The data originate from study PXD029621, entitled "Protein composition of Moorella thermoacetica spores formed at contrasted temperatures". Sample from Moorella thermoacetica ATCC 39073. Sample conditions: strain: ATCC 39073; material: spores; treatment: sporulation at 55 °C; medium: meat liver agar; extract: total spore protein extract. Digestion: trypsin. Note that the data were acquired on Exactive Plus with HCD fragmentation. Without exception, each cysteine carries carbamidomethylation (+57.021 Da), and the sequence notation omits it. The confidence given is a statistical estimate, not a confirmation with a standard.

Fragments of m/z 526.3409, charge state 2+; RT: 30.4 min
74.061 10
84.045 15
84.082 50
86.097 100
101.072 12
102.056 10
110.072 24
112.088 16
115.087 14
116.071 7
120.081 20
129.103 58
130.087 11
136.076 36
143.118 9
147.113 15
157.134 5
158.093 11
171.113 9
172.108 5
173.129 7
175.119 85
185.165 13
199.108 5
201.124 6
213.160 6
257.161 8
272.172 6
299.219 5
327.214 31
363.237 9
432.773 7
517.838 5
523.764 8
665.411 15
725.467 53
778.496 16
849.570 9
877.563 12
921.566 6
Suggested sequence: LGRPAAVLVR, 0.99
PTMs: none; Mass error: +1.0 ppm; Explained intensity: 56%; Cleavages seen: 5 of 9; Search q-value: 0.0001; Order not fixed by the main ion series: L1-G2, P4-V7
Peak annotations:
86.10 immonium L/I
112.09 immonium R-NH3
143.12 a2
158.09 y1-NH3
171.11 b2
175.12 y1
185.17 internal VL-CO
213.16 internal VL
257.16 y2-NH3
299.22 a3
327.21 b3
363.24 y7++
432.77 y8-NH3++
665.41 b7
725.47 y7
778.50 b8
849.57 a9
877.56 b9
921.57 y9-NH3